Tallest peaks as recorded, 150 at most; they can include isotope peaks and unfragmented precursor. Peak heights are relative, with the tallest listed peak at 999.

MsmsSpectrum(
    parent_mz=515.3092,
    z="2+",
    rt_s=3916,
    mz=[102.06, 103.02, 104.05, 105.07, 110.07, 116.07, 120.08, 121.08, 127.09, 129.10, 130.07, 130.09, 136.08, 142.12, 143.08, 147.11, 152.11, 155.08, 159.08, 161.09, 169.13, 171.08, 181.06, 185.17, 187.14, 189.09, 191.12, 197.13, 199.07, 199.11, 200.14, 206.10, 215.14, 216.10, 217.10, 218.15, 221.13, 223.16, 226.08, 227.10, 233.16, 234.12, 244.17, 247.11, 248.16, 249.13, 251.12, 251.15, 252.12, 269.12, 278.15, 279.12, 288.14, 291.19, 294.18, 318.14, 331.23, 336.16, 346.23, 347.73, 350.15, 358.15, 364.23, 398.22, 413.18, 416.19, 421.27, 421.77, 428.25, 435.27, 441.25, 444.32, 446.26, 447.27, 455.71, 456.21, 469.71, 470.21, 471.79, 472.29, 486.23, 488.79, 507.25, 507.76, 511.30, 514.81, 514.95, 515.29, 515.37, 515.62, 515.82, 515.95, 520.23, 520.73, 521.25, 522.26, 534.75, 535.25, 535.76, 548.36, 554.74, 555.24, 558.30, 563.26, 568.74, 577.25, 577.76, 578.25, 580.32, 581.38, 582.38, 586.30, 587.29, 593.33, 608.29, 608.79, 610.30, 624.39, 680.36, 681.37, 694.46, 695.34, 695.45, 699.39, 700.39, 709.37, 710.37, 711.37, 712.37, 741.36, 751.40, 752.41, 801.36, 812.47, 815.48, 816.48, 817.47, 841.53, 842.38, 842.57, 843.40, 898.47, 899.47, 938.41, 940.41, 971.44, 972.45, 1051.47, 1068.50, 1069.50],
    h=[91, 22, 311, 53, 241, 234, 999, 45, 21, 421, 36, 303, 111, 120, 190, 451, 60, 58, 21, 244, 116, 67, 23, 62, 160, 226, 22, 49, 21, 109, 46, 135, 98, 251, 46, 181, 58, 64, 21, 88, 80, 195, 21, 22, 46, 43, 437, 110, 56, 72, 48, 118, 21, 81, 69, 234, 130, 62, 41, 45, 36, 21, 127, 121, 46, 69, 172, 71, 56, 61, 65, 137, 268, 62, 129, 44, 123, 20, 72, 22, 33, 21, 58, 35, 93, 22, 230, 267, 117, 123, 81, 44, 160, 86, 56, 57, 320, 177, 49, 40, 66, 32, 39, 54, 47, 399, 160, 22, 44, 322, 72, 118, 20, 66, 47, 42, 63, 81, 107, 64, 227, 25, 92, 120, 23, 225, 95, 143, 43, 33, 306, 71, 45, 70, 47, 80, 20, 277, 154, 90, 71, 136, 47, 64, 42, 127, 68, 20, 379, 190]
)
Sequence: STFLHILAK
Estimated probability: 99%
Mods: none; Formula: C49H80N12O12; Precursor mass error: +1.9 ppm; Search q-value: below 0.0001; Protein match: Delphilin (Grid2ip, Q0QWG9); Stretches of unproven order: none
Annotation:
  147.11 y(1)
  218.15 y(2)
  331.23 y(3)
  444.32 y(4)
  581.38 y(5)
  291.19 y(5)(2+)
  694.46 y(6)
  347.73 y(6)(2+)
  841.53 y(7)
  421.27 y(7)(2+)
  471.79 y(8)(2+)
  189.09 b(2)
  336.16 b(3)
  586.30 b(5)
  699.39 b(6)
  812.47 b(7)
  129.10 y(1)-H2O
  130.09 y(1)-NH3
  200.14 y(2)-H2O
  171.08 b(2)-H2O
  318.14 b(3)-H2O
  161.09 a(2)
  558.30 a(5)
  364.23 LHI internal
  398.22 FLH internal
  435.27 HILA internal
  511.30 FLHI internal
  110.07 H immonium
  120.08 F immonium
  121.08 F immonium M+1
  582.38 y(5) M+1
  700.39 b(6) M+1
Probable second peptide in the scan: MFASFPTTK (2+), giving y(2) 248.16, b(2) 279.12, b(3) 350.15, y(4) 446.26, y(5) 593.33, y(6) 680.36, y(7) 751.40, y(8) 898.47

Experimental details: In terms of species, the sample is from Mus musculus. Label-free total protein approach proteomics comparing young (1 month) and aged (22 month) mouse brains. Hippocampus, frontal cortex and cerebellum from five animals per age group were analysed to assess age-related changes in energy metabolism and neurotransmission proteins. The sample: strain: C57BL/10J; extract: SDS lysate, MED FASP LysC and trypsin digest. The enzyme used for digestion was trypsin. The fragmentation method was HCD, and the measurements were made on Q Exactive HF.